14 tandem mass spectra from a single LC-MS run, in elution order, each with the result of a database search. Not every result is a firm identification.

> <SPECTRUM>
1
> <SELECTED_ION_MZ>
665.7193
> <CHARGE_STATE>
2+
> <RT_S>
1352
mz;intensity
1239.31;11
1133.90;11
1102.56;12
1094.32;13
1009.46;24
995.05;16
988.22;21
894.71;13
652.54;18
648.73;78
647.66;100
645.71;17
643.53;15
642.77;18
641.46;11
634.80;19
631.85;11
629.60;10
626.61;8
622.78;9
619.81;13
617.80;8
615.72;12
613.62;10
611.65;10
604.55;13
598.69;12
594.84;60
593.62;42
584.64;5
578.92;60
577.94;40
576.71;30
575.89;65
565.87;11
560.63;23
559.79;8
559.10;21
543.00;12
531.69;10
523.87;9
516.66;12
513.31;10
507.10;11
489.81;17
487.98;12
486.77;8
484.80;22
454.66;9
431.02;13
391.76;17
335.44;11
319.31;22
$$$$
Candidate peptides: none found

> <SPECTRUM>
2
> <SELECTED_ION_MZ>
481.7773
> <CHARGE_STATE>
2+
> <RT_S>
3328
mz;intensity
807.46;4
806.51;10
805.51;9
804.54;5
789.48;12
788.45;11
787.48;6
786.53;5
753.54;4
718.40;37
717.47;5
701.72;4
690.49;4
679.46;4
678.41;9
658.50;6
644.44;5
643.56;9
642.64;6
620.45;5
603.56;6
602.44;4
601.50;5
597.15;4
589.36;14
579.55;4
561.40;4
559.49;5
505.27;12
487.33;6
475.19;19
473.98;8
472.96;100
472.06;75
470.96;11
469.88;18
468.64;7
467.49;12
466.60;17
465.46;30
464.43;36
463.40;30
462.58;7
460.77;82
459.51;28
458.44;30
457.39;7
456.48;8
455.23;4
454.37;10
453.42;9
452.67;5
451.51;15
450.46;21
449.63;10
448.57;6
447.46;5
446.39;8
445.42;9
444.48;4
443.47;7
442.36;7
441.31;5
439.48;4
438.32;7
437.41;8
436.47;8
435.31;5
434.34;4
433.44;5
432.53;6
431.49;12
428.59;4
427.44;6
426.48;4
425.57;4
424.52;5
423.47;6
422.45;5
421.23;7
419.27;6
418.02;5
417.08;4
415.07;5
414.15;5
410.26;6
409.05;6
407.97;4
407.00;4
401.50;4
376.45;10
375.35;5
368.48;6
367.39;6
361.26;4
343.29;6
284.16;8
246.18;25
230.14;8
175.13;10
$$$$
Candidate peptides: none found

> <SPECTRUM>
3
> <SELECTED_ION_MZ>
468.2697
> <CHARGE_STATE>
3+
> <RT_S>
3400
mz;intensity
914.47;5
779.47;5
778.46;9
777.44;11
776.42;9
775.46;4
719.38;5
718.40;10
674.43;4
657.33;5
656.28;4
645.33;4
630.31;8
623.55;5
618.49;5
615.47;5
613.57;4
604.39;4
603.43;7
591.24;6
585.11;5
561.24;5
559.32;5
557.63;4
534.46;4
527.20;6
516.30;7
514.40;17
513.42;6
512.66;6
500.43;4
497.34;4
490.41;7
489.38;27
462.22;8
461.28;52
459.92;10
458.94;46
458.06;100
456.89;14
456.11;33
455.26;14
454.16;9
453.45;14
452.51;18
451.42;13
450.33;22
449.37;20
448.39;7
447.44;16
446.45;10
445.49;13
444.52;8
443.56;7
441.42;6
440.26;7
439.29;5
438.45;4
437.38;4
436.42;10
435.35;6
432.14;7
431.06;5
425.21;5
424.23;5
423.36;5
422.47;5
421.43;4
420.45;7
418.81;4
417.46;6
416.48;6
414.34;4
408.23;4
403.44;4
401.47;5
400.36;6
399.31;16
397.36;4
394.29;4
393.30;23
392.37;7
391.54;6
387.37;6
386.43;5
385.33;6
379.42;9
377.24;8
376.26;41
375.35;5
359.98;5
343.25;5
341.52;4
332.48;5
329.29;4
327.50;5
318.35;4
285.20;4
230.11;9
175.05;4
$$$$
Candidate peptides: unidentified

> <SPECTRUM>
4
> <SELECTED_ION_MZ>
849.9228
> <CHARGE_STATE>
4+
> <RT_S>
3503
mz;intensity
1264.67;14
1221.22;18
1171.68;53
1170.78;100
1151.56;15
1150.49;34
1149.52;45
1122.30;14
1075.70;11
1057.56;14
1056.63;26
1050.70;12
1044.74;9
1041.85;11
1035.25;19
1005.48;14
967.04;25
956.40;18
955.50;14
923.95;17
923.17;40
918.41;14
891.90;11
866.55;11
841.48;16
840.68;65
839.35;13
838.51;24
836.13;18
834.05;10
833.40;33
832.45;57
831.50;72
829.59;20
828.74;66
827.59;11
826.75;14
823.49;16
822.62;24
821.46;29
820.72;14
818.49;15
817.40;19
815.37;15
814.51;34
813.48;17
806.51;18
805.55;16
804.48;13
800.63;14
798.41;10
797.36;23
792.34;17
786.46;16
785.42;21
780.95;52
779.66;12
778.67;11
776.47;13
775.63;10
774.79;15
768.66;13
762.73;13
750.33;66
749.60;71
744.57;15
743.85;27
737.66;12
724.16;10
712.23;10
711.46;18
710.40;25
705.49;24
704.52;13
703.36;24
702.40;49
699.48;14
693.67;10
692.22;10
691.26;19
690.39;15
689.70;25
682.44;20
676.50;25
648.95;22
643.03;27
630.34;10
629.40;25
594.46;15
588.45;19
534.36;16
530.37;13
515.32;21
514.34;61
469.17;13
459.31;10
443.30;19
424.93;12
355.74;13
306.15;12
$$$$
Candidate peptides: none found

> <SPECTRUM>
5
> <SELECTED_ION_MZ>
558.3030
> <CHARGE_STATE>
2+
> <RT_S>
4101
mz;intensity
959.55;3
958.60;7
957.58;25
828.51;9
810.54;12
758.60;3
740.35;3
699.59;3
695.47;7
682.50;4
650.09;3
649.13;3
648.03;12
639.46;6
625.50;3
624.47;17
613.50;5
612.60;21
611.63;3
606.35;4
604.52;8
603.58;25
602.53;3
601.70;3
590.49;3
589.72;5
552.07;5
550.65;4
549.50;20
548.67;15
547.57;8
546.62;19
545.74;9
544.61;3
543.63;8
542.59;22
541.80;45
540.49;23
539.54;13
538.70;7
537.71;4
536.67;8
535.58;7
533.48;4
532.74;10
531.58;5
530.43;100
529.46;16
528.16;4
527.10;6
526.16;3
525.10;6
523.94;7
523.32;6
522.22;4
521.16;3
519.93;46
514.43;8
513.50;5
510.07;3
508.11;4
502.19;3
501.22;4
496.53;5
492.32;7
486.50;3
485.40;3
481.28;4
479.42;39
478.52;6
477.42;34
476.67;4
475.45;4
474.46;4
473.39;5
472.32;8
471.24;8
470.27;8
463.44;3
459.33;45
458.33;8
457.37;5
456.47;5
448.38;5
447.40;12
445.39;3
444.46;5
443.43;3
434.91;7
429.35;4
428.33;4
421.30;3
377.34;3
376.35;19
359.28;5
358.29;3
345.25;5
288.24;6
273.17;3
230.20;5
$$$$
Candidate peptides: no reliable match

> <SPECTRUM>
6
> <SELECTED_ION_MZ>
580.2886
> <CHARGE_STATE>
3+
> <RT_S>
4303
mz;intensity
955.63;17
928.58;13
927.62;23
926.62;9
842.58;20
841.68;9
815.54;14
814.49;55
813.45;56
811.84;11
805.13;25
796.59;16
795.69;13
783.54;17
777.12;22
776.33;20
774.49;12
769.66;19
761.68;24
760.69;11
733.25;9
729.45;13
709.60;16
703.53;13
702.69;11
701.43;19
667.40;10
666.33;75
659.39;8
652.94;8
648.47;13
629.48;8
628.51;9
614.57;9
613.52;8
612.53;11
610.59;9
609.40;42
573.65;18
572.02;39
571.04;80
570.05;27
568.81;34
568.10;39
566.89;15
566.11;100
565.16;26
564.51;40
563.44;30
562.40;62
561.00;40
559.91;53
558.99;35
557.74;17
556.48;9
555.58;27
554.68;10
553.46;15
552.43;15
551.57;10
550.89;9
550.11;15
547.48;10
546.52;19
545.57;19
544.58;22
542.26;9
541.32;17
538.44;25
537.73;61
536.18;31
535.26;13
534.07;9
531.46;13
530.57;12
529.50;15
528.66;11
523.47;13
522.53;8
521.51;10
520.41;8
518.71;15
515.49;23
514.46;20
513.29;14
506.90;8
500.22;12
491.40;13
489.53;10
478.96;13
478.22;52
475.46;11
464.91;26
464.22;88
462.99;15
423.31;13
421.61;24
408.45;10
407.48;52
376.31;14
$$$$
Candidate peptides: no confident match

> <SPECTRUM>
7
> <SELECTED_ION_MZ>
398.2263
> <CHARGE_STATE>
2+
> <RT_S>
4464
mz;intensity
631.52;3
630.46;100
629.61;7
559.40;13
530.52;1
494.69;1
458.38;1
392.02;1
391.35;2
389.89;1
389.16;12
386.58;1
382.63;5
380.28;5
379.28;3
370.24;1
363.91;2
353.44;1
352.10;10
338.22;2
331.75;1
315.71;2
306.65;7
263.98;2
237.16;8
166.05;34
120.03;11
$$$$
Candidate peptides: unidentified

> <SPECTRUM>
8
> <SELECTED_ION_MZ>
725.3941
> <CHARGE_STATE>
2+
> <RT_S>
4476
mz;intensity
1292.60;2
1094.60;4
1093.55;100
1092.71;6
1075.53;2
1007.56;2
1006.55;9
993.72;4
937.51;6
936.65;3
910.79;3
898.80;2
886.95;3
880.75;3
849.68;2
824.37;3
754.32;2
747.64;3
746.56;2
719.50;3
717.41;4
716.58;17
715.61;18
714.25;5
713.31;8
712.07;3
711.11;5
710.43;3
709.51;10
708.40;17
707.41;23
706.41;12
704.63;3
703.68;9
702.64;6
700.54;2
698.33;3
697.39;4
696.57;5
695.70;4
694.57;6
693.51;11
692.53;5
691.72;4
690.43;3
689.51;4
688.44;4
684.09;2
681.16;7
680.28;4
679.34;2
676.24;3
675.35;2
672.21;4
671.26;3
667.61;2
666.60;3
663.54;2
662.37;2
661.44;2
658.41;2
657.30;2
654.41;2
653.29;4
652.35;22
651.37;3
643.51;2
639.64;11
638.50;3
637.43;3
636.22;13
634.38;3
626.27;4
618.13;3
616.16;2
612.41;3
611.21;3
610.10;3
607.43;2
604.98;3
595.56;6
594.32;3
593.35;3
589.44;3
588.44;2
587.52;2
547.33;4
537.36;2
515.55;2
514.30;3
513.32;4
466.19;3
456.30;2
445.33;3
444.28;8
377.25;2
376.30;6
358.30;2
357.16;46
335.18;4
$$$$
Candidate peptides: unidentified

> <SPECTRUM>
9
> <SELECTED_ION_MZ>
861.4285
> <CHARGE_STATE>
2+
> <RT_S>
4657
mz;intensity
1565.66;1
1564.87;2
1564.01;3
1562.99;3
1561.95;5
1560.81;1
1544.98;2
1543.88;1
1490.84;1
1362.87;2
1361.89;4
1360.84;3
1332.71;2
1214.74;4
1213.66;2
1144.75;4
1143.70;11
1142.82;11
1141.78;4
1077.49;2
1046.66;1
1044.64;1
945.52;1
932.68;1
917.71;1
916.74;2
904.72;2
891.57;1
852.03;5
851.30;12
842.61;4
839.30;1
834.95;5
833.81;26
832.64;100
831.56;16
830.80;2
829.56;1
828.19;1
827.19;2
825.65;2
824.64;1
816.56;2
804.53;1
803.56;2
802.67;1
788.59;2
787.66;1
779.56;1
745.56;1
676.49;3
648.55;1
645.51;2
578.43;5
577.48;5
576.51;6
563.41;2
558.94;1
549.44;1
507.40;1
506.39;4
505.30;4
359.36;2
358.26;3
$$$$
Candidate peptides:
#1 [TMT6plex]-DMETAGGWPYIPR 0.90
Source protein: Uncharacterized protein (Synpcc7942_0293, Q31RJ4); Position in protein: 74-86; Protein's organism: Synechococcus elongatus
Assigned peaks:
831.56  y6
1077.49  b8

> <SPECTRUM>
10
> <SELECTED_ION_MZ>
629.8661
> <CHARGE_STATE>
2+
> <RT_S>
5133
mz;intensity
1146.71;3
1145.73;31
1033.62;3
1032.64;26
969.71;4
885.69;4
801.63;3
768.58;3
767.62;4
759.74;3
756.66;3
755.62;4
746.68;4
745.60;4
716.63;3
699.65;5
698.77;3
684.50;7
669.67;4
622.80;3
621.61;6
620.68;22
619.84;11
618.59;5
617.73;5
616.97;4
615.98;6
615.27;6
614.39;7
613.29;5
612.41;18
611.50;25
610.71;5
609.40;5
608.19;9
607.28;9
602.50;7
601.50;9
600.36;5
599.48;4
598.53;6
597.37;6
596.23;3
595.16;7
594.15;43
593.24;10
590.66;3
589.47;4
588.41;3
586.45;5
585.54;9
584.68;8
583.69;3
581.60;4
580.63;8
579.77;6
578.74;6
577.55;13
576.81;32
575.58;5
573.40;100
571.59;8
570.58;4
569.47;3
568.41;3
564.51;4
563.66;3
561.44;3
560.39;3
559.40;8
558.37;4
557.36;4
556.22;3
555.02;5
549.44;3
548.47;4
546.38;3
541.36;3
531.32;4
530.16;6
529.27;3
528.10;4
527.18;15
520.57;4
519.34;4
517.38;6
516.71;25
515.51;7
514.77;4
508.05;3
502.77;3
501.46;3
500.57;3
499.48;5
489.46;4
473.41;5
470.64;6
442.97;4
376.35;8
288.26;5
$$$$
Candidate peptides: unknown

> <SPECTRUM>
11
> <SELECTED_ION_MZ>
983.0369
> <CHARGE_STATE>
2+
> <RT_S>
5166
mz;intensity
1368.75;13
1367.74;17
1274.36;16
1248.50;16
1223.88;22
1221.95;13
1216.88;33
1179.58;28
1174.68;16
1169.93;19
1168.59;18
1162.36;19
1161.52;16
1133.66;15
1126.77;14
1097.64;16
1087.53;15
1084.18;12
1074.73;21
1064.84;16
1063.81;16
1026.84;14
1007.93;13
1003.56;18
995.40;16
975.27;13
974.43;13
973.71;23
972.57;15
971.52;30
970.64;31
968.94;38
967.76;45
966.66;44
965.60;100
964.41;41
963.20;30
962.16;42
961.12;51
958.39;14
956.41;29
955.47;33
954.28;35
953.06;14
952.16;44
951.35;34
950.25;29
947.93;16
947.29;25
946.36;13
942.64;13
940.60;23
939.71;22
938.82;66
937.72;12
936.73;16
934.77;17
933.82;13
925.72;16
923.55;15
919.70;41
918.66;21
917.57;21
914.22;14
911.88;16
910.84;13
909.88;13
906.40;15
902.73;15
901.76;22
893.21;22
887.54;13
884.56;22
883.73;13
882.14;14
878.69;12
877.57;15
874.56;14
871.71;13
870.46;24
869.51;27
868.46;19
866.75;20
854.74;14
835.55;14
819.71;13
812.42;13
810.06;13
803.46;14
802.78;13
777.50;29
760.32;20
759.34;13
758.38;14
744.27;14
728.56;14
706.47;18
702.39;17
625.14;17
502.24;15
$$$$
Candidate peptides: unassigned

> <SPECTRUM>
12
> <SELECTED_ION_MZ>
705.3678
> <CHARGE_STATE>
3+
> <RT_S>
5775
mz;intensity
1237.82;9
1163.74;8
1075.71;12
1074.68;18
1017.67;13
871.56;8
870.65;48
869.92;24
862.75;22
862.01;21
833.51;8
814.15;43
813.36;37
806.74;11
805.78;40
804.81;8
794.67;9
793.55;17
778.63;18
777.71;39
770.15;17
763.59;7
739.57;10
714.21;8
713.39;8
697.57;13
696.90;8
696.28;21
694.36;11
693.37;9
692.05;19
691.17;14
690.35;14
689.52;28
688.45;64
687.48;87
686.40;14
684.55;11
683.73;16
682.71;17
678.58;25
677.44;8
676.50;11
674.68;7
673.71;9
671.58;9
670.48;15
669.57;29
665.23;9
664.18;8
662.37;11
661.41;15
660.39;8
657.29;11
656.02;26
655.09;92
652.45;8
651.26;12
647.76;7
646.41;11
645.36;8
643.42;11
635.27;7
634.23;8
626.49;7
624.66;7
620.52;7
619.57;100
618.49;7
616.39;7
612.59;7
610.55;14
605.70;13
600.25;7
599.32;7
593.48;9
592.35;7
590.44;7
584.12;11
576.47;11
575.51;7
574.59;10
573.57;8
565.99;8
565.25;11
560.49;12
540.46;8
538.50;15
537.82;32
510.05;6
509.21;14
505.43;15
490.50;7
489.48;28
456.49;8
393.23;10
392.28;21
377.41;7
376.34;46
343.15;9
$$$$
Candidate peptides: none found

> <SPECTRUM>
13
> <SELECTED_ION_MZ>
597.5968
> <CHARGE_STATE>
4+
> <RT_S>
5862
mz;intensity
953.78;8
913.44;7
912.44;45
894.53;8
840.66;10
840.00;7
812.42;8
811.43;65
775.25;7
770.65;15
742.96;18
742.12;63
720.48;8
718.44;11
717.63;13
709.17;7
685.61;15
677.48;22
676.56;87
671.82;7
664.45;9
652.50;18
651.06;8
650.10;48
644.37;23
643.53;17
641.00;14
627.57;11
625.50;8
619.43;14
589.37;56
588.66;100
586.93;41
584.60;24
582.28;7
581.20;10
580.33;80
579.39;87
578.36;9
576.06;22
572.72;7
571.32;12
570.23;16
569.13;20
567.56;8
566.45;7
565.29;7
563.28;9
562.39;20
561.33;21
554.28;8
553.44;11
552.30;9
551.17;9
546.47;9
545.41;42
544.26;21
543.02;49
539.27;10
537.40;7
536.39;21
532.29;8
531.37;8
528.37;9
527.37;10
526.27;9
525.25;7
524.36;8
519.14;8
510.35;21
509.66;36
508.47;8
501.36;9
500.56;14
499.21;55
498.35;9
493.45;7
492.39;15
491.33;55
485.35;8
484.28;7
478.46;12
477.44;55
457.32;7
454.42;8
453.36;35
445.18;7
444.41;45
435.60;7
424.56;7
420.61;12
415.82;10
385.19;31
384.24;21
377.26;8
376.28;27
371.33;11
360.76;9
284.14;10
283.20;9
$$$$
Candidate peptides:
#1 [TMT6plex]-TAEIPVLMLTALGQTQDK[TMT6plex] 0.99
Source protein: DNA-binding dual master transcriptional regulator RpaA (rpaA, Q31S42); Position in protein: 74-91; Protein's organism: Synechococcus elongatus
Assigned peaks:
376.28  y1
377.26  y1+i
384.24  b2-H2O
453.36  y6²⁺
491.33  y2
492.39  y2+i
531.37  b3
545.41  y8²⁺
619.43  y3
644.37  b4
650.10  b10²⁺
652.50  y10²⁺
676.56  b11-H2O²⁺
685.61  b11²⁺
720.48  y4
742.12  b12²⁺
770.65  b13²⁺
953.78  b7

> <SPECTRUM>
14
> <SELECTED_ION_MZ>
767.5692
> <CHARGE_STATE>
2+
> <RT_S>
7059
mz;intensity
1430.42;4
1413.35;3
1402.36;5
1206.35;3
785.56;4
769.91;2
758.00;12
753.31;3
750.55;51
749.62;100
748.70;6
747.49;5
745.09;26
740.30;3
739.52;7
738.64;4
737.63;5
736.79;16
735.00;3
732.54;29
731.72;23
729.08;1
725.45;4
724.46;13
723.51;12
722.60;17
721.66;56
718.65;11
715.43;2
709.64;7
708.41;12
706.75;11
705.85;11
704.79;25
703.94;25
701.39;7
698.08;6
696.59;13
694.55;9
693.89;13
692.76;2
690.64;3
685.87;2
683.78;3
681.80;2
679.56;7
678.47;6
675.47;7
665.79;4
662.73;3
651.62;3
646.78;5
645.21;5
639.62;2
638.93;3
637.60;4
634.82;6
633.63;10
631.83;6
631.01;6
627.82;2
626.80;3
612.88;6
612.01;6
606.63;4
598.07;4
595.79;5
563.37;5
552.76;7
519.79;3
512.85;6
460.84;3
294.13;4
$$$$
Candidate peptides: not identified

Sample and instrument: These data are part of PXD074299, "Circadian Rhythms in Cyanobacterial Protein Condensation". Sample organism: Synechococcus elongatus PCC 7942 = FACHB-805. The sample: strain: PCC 7942; time: dawn; extract: soluble supernatant fraction. The protease here was trypsin. Instrument: Orbitrap Fusion Lumos, CID. Fragment tolerance: 0.5 m/z.